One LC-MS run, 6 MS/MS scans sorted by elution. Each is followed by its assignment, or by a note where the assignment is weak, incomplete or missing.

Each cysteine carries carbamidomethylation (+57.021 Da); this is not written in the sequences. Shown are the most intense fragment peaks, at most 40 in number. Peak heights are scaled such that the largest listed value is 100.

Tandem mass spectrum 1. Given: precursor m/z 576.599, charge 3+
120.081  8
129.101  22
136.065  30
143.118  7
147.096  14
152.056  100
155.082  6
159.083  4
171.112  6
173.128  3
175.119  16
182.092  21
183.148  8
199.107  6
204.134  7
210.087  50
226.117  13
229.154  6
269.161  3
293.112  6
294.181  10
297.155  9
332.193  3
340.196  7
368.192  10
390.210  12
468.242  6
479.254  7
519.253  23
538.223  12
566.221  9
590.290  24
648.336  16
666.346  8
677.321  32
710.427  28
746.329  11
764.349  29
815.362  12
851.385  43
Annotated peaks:
* 175.119 = y1
* 390.210 = y3
* 468.242 = b5-H3PO4
* 519.253 = y4
* 566.221 = b5
* 590.290 = y5
* 666.346 = b7-H3PO4
* 677.321 = y6
* 764.349 = y7
* 851.385 = y8
Sequence: SST(+79.97)PLPTISSSAENTR
Assignment confidence: tentative
Other contenders: S(+79.97)STPLPTISSSAENTR - doubtful; SS(+79.97)TPLPTISSSAENTR - doubtful
Protein: Lamina-associated polypeptide 2, isoform alpha (TMPO, P42166)

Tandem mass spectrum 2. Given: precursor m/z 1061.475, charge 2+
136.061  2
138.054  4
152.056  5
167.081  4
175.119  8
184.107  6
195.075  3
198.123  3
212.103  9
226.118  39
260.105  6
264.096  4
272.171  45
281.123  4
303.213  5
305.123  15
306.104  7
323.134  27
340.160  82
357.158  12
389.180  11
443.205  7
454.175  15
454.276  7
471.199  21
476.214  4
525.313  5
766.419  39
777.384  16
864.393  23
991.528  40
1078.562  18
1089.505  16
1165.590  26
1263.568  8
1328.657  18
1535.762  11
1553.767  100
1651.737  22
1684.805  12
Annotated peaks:
* 175.119 = y1
* 184.107 = a2
* 195.075 = b2-NH3
* 198.123 = internal PQ-CO
* 212.103 = b2
* 226.118 = internal PQ
* 260.105 = internal QM
* 272.171 = y2
* 323.134 = b3-NH3
* 340.160 = b3
* 357.158 = internal PQM
* 389.180 = internal PQY
* 443.205 = a4
* 454.175 = b4-NH3
* 454.276 = y4-H3PO4
* 471.199 = b4
* 476.214 = internal PQYS
* 525.313 = y5-H3PO4
* 766.419 = y8-H3PO4
* 777.384 = y15-H3PO4^2+
* 864.393 = y8
* 991.528 = y10-H3PO4
* 1078.562 = y11-H3PO4
* 1089.505 = y10
* 1165.590 = y12-H3PO4
* 1263.568 = y12
* 1328.657 = y13-H3PO4
* 1553.767 = y15-H3PO4
* 1651.737 = y15
* 1684.805 = y16-H3PO4
Sequence: NPQMPQYSSPQPGSALS(+79.97)PR
Assignment confidence: confident
Matched intensity: 91%; Protein: AT-rich interactive domain-containing protein 1A (ARID1A, O14497); Order not fixed by the main ion series: N1-P2, P5-Y7, P10-Q11, P12-S17

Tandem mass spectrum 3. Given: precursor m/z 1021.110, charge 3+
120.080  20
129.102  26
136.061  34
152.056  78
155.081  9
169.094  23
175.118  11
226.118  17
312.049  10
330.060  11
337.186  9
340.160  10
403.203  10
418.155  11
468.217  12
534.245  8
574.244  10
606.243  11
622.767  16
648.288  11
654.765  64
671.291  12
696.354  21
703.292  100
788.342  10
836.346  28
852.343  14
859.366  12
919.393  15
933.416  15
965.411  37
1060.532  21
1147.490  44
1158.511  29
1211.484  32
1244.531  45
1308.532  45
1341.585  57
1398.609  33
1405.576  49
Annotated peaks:
* 120.080 = Imm-F
* 155.081 = internal GP
* 175.118 = y1
* 226.118 = internal PAG
* 337.186 = internal PAPA
* 340.160 = internal PAGN
* 403.203 = y3
* 468.217 = internal PAGNQ
* 534.245 = y4
* 574.244 = y10-CH4SO^2+
* 606.243 = y10^2+
* 622.767 = y11-CH4SO^2+
* 648.288 = y5
* 654.765 = y11^2+
* 671.291 = y12-CH4SO^2+
* 703.292 = y12^2+
* 836.346 = y7
* 859.366 = b9-H2O
* 933.416 = y18-CH4SO^2+
* 965.411 = y18^2+
* 1211.484 = y10
* 1244.531 = y11-CH4SO
* 1308.532 = y11
* 1341.585 = y12-CH4SO
* 1398.609 = y13-CH4SO
* 1405.576 = y12
Sequence: GAINMGDAFSPAPAGNQGPPPMM(+15.99)GMNMNNR
Assignment confidence: tentative
Other contenders: GAINMGDAFSPAPAGNQGPPPMMGM(+15.99)NMNNR - doubtful; GAINMGDAFSPAPAGNQGPPPM(+15.99)MGMNMNNR - doubtful
Protein: Paraspeckle component 1 (PSPC1, Q8WXF1)

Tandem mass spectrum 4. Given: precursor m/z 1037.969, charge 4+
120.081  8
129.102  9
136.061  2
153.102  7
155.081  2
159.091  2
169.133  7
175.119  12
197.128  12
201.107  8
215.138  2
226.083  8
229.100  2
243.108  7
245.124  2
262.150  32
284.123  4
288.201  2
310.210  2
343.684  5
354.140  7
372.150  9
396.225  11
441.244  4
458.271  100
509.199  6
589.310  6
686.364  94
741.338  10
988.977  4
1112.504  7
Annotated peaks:
* 120.081 = Imm-F
* 155.081 = internal PG
* 169.133 = internal PV-CO
* 175.119 = y1
* 197.128 = internal PV
* 201.107 = internal PM-CO
* 226.083 = b2-NH3
* 229.100 = internal PM
* 243.108 = b2
* 245.124 = y2-NH3
* 262.150 = y2
* 284.123 = internal EPG
* 343.684 = y6^2+
* 354.140 = b3-H2O
* 372.150 = b3
* 396.225 = internal PGLQ
* 441.244 = y4-NH3
* 458.271 = y4
* 509.199 = b5-NH3
* 589.310 = y5
* 686.364 = y6
Sequence: QNEPGLQTEDVQKPPLQMDNSVFLDDDS(+79.97)NQPMPVSR
Assignment confidence: tentative
Other contenders: QNEPGLQTEDVQKPPLQMDNS(+79.97)VFLDDDSNQPMPVSR - doubtful

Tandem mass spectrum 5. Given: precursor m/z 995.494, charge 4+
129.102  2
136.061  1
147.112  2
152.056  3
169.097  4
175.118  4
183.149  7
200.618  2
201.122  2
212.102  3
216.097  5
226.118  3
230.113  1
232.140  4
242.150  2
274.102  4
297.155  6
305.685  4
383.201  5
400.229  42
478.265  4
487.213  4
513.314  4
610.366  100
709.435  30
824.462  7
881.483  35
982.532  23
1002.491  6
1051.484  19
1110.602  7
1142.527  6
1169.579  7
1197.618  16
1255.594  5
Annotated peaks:
* 129.102 = b2^2+
* 169.097 = internal PA
* 175.118 = y1
* 200.618 = y4^2+
* 201.122 = internal TV
* 212.102 = internal QT-H2O
* 216.097 = internal SQ
* 226.118 = internal PAG
* 230.113 = internal QT
* 232.140 = y2
* 242.150 = internal IQ
* 274.102 = internal TGD
* 297.155 = internal PAQ
* 305.685 = y6^2+
* 383.201 = y4-NH3
* 400.229 = y4
* 513.314 = y5
* 610.366 = y6
* 709.435 = y7
* 824.462 = y8
* 881.483 = y9
* 982.532 = y10
* 1002.491 = b17-H3PO4^2+
* 1051.484 = b17^2+
* 1197.618 = y12
* 1255.594 = b10
Sequence: KKS(+79.97)M(+15.99)EELTVIQCTSQELPAQTGLLSQTGDVPLPAGR
Assignment confidence: tentative
Other contenders: KKSM(+15.99)EELT(+79.97)VIQCTSQELPAQTGLLSQTGDVPLPAGR - doubtful; KKSM(+15.99)EELTVIQCTS(+79.97)QELPAQTGLLSQTGDVPLPAGR - doubtful
Protein: Uncharacterized protein FLJ45252 (Q6ZSR9)

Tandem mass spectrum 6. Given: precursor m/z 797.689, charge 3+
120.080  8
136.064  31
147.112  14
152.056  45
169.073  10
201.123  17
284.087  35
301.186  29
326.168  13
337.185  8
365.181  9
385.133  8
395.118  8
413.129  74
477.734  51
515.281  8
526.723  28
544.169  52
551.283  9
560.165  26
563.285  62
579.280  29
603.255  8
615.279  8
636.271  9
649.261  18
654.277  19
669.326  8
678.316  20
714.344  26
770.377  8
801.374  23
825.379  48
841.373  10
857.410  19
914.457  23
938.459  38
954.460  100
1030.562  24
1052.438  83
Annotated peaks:
* 147.112 = y1
* 201.123 = internal SL
* 301.186 = y3
* 326.168 = internal PLD
* 477.734 = y10-H3PO4^2+
* 526.723 = y10^2+
* 551.283 = b6-H3PO4
* 649.261 = b6
* 669.326 = y7-H3PO4
* 714.344 = b7-H3PO4
* 770.377 = y8-H3PO4
* 801.374 = b8-H3PO4
* 857.410 = y9-H3PO4
* 914.457 = b9-H3PO4
* 954.460 = y10-H3PO4
* 1052.438 = y10
Sequence: VGS(+79.97)PLDYSLVDLPSTNGQS(+79.97)PGK
Assignment confidence: fairly confident
Matched intensity: 44%; Protein: Remodeling and spacing factor 1 (RSF1, Q96T23); Order not fixed by the main ion series: V1-D6, Y7-L12, P13-S19, P20-G21

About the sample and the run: Derived from Homo sapiens. Sample details: material: cancer cell line. Cleaved with trypsin. For these measurements the instrument was Q Exactive Plus.